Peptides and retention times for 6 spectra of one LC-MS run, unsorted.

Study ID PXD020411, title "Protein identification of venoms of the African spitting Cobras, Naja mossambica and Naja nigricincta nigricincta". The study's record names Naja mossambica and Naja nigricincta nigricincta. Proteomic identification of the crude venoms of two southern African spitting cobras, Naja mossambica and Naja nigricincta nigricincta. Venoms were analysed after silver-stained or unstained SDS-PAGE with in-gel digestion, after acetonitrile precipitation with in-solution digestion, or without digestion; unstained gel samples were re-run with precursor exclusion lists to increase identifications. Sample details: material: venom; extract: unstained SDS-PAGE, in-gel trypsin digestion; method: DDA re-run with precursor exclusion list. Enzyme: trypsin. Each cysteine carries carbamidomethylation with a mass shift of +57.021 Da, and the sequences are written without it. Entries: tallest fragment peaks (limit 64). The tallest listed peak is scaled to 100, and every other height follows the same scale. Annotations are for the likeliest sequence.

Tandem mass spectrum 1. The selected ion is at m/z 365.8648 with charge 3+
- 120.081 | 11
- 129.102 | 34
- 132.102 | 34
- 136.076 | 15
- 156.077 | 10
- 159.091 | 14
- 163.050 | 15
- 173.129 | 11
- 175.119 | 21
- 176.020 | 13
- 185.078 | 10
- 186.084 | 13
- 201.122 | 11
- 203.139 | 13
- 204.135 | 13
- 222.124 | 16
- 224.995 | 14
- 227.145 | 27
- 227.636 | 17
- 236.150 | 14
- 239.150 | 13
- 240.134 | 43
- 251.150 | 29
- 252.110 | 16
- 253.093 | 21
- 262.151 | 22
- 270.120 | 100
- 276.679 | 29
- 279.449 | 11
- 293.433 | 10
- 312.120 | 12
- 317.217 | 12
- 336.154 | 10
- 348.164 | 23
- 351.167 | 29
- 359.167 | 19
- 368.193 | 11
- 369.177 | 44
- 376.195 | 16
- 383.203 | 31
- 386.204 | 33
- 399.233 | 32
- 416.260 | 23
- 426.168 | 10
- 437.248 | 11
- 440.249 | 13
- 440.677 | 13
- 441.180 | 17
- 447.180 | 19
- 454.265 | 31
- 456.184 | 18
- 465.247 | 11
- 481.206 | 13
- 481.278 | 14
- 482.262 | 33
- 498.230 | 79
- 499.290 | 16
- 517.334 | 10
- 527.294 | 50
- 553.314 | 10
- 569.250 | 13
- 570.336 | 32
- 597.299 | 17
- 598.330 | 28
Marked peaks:
| m/z | ion |
|---|---|
| 270.120 | y2 |
| 498.230 | y4 |
| 369.177 | b3-NH3 |
| 240.134 | b2-NH3 |
| 482.262 | b8++ |
| 386.204 | b3 |
| 383.203 | y3 |
| 253.093 | y2-NH3 |
| 597.299 | y5 |
| 252.110 | y2-H2O |
| 499.290 | b4 |
| 481.278 | b4-H2O |
| 239.150 | b2-H2O |
| 481.206 | y4-NH3 |
| 368.193 | b3-H2O |
| 120.081 | b2-H2O++ |
| 465.247 | int(VDLH) |
Suggested sequence: QKEIVDLHN - 99%
Elution time: 23.8 minutes

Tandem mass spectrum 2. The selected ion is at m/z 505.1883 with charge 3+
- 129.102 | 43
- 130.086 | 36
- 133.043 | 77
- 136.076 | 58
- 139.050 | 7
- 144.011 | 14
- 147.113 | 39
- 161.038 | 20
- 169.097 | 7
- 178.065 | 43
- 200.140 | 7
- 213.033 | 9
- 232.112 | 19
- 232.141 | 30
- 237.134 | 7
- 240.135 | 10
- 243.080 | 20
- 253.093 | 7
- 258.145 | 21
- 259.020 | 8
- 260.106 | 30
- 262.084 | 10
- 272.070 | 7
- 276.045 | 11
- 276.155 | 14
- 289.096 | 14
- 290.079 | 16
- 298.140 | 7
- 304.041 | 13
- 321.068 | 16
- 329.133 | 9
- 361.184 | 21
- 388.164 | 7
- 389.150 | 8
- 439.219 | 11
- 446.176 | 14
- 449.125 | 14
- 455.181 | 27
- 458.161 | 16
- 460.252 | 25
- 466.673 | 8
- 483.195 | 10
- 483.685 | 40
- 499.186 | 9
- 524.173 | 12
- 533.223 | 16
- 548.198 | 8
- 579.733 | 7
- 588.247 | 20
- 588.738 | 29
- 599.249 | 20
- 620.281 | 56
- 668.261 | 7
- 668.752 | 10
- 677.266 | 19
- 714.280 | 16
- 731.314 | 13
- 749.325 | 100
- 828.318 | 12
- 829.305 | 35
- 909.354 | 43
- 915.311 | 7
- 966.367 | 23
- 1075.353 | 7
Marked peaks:
| m/z | ion |
|---|---|
| 133.043 | a1 |
| 136.076 | immonium Y |
| 129.102 | y1-H2O |
| 483.685 | y7++ |
| 147.113 | y1 |
| 130.086 | y1-NH3 |
| 829.305 | y6 |
| 588.738 | y9-NH3++ |
| 966.367 | y7 |
| 258.145 | y2-H2O |
| 588.247 | y9-H2O++ |
| 599.249 | y4 |
| 677.266 | y10++ |
| 714.280 | y5 |
| 458.161 | b7++ |
| 321.068 | b2 |
| 533.223 | y8++ |
| 276.155 | y2 |
| 449.125 | b3 |
| 289.096 | int(CQ) |
| 439.219 | y3 |
| 668.752 | y10-NH3++ |
| 499.186 | p-H2O+++ |
| 548.198 | b4 |
| 253.093 | int(HD) |
| 1075.353 | b8 |
| 388.164 | int(CQV) |
| 668.261 | y10-H2O++ |
| 915.311 | b7 |
| 237.134 | int(VH) |
Suggested sequence: CCQVHDN[+0.9840]CYEK - 99%
Elution time: 13.1 minutes

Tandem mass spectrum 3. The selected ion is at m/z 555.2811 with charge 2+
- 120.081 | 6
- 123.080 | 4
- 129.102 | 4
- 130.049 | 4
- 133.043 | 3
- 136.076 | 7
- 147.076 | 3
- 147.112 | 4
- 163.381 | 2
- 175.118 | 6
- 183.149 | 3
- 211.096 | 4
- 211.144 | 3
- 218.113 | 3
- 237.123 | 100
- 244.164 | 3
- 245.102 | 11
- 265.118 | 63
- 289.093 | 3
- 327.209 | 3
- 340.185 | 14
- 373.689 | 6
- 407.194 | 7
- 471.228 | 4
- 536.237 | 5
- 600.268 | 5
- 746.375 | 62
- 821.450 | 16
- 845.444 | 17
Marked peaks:
| m/z | ion |
|---|---|
| 237.123 | a2 |
| 265.118 | b2 |
| 746.375 | y6 |
| 845.444 | y7 |
| 340.185 | int(PLE) |
| 136.076 | immonium Y |
| 407.194 | y3 |
| 373.689 | y6++ |
| 536.237 | y4 |
| 600.268 | int(PLEME) |
| 471.228 | int(PLEM) |
| 147.112 | y1 |
| 129.102 | y1-H2O |
| 183.149 | int(PL-CO) |
| 211.144 | int(PL) |
Suggested sequence: TYVPLEMEK - 99%
Elution time: 40.4 minutes

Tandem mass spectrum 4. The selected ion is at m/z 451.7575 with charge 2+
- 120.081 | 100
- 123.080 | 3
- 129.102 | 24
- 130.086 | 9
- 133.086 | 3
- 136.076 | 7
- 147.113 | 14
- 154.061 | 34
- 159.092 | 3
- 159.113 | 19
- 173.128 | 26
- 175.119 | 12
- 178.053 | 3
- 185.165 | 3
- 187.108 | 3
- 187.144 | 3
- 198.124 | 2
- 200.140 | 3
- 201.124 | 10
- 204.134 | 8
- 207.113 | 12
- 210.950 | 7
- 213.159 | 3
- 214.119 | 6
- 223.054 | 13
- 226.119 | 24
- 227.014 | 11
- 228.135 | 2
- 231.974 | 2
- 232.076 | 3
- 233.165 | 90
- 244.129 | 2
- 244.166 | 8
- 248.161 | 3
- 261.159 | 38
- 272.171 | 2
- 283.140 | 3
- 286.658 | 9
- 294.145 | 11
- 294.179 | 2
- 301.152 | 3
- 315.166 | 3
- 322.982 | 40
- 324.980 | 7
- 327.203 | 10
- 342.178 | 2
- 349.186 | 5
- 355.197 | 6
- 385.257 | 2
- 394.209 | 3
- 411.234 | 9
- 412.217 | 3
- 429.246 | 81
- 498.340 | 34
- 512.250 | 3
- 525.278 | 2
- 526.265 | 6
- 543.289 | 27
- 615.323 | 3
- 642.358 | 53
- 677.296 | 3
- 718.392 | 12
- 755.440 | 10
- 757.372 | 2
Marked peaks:
| m/z | ion |
|---|---|
| 120.081 | immonium F |
| 233.165 | a2 |
| 429.246 | y4 |
| 642.358 | y6 |
| 261.159 | b2 |
| 543.289 | y5 |
| 226.119 | int(PQ) |
| 129.102 | y1-H2O |
| 147.113 | y1 |
| 327.203 | int(LVN) |
| 755.440 | y7 |
| 411.234 | y4-H2O |
| 130.086 | y1-NH3 |
| 204.134 | y2 |
| 526.265 | y5-NH3 |
| 214.119 | int(VN) |
| 283.140 | int(PQG) |
| 213.159 | int(LV) |
| 315.166 | y3-NH3 |
| 185.165 | int(LV-CO) |
| 187.108 | y2-NH3 |
| 412.217 | y4-NH3 |
| 198.124 | int(PQ-CO) |
Suggested sequence: FLVNPQGK - 99%
Elution time: 29.5 minutes

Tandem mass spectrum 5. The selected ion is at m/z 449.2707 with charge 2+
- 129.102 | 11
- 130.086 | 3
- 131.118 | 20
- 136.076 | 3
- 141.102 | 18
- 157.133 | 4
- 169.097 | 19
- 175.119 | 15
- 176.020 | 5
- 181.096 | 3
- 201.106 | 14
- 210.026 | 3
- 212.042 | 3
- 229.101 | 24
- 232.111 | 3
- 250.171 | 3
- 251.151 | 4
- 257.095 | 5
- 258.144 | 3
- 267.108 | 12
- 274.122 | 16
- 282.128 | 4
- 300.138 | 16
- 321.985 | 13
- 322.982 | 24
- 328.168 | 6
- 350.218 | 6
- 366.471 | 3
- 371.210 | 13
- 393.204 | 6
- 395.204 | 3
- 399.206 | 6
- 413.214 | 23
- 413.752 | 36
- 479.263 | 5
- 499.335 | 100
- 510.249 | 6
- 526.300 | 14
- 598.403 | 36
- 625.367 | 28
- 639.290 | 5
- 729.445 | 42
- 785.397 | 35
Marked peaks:
| m/z | ion |
|---|---|
| 499.335 | y4 |
| 729.445 | y6 |
| 413.752 | y7++ |
| 598.403 | y5 |
| 229.101 | int(PM) |
| 169.097 | b2 |
| 141.102 | a2 |
| 300.138 | b3 |
| 175.119 | y1 |
| 201.106 | int(PM-CO) |
| 371.210 | a4 |
| 328.168 | int(PMV) |
| 399.206 | b4 |
| 282.128 | b3-H2O |
| 250.171 | y4++ |
Suggested sequence: APMVPVKR - 99%
Elution time: 19.7 minutes

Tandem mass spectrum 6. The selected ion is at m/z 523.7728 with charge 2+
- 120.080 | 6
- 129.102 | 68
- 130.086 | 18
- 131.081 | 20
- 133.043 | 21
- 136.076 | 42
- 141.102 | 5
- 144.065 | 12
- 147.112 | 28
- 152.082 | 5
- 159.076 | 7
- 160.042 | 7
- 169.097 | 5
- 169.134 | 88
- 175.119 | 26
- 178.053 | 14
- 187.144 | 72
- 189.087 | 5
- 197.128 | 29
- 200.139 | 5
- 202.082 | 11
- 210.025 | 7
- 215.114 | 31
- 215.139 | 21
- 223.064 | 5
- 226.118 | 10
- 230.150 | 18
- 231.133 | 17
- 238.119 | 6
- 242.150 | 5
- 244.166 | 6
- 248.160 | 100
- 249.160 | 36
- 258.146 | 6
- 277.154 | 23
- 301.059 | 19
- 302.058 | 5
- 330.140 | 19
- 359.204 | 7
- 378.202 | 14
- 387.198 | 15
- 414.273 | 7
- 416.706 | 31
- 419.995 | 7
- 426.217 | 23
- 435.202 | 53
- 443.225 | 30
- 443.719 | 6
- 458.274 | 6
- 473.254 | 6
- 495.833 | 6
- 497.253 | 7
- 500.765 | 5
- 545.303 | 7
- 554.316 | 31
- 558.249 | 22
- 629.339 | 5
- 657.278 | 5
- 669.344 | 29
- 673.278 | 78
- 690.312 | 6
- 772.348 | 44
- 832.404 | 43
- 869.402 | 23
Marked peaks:
| m/z | ion |
|---|---|
| 187.144 | a2 |
| 832.404 | y6 |
| 136.076 | immonium Y |
| 416.706 | y6++ |
| 554.316 | y4 |
| 669.344 | y5 |
| 197.128 | b2-H2O |
| 175.119 | y1 |
| 426.217 | y3 |
| 215.139 | b2 |
| 378.202 | b3 |
| 473.254 | y7++ |
Suggested sequence: TLYDKHNR - 99%
Elution time: 20.6 minutes